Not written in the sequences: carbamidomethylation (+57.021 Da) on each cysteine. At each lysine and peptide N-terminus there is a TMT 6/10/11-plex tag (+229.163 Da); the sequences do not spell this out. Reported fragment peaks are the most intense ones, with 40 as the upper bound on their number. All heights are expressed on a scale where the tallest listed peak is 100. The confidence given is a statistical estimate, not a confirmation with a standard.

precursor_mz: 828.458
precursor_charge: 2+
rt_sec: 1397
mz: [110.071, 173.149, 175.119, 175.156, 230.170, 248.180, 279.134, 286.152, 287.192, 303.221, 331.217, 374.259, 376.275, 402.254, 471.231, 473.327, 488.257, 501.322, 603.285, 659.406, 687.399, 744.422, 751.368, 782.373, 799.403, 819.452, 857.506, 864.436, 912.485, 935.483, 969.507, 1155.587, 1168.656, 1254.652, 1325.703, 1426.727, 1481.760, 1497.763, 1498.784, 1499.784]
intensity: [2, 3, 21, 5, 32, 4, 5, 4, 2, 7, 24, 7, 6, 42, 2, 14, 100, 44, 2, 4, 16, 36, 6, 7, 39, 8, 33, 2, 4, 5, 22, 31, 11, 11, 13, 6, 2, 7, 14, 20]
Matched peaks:
y(5): 488.257
b(3): 501.322
b(2): 402.254
y(8): 799.403
b(5): 744.422
b(6): 857.506
cleaved tag: 230.170
y(11): 1155.587
b(1): 331.217
y(10): 969.507
y(1): 175.119
b(4): 687.399
a(3): 473.327
y(13): 1325.703
b(9): 1168.656
y(12): 1254.652
precursor-H2O++: 819.452
a(1): 303.221
y(8)-NH3: 782.373
a(2): 374.259
y(9): 912.485
a(4): 659.406
y(2)-NH3: 286.152
y(5)-NH3: 471.231
y(6): 603.285
Peptide matches:
#1 TAVWGIPVDGGAQR (0.99)
Mods: only the fixed ones
Monoisotopic mass: 1654.8994 Da
Explained intensity: 85%
Bond coverage: 9 of 13
Stretches of unproven order: P7-V8, G10-Q13

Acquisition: Sample species: Qipengyuania flava. Sample conditions: strain: 21-3; genome: CP032228; material: cells; genotype: wild type; medium: 2216E marine broth in artificial seawater. The digest was prepared with trypsin. Tandem mass spectra were obtained on Q Exactive Plus by means of HCD fragmentation.